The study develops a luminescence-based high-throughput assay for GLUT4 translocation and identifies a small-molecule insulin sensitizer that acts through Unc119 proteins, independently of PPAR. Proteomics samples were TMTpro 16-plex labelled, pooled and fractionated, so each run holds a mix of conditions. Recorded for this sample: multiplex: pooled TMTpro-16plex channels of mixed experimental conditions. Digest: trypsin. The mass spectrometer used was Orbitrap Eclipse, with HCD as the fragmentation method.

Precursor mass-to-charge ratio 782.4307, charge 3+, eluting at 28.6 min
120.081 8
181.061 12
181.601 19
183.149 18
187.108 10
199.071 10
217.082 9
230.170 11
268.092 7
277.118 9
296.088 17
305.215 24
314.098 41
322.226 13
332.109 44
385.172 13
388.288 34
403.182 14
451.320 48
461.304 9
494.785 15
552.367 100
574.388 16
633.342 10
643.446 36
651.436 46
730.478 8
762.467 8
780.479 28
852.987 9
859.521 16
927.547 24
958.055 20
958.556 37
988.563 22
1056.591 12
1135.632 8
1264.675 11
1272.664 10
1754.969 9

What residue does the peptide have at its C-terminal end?
K, lysine.

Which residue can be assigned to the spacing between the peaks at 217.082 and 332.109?
gap=115.027; residue=aspartate (D); residue mass=115.027

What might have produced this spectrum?
ESDVPLK[TMTpro]SEEFEVTK[TMTpro]
Posterior probability: 0.99
Also possible: n/a

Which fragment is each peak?
y2 (552.367) | y1 (451.320) | y3 (651.436) | b3 (332.109) | b3-18 (314.098) | y11(2+) 13C (958.556) | PLK[TMTpro] internal (643.446) | y4 (780.479) | y5 (927.547) | intact tag (305.215) | PLK[TMTpro]SEE internal (988.563) | y11(2+) (958.055) | PLK[TMTpro]SE internal (859.521) | y6 (1056.591) | y8 (1272.664) | b2-18 (199.071) | EF internal (277.118) | y9(2+) (852.987) | b2 (217.082) | PLK[TMTpro]S internal (730.478) | immonium F (120.081) | y4-18 (762.467)